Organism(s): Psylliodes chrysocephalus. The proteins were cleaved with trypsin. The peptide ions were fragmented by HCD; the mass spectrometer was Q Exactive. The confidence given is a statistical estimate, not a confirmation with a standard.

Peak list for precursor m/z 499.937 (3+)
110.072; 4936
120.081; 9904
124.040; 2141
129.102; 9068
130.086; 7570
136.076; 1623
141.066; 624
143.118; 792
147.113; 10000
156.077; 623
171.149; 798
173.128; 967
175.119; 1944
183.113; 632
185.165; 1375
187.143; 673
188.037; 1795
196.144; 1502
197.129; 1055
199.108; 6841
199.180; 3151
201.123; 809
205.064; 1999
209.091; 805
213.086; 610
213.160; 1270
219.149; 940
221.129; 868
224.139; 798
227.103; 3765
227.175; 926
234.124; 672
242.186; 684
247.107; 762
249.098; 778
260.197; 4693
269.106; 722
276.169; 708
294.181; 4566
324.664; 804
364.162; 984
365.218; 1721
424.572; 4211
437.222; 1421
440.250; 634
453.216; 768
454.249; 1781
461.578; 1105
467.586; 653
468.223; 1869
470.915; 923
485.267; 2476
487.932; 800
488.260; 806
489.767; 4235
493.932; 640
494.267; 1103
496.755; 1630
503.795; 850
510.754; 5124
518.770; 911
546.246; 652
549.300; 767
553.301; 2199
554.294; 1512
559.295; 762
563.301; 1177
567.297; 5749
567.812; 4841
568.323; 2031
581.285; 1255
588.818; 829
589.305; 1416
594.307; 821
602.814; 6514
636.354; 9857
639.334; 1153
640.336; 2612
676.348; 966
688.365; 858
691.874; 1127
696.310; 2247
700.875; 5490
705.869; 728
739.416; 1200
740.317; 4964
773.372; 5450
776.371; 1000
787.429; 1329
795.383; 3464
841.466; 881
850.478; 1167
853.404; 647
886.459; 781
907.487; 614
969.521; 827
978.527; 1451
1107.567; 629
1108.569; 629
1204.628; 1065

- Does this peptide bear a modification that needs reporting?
  No, none to report.

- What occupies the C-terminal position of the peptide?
  It is lysine (K).

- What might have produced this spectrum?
  PEHQRPQFLAFK (prob. 99%)

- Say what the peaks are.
  - 147.113: y1
- 120.081: F immonium
- 636.354: y10^2
- 129.102: y1-H2O
- 130.086: y1-NH3
- 199.108: a2
- 602.814: b10^2
- 567.297: b9^2
- 700.875: y11^2
- 510.754: b8^2
- 110.072: H immonium
- 294.181: y2
- 424.572: y10^3
- 227.103: b2
- 365.218: y3
- 437.222: b7^2
- 850.478: y7
- 691.874: y11-H2O^2
- 494.267: precursor-H2O^3 isotope
- 1204.628: b10
- 364.162: b3
- 676.348: b11^2
- 503.795: y8^2
- 594.307: b10-NH3^2
- 209.091: b2-H2O
- 324.664: b5^2
- 276.169: y2-H2O
- 467.586: y11^3
- 493.932: precursor-H2O^3
- 183.113: y3^2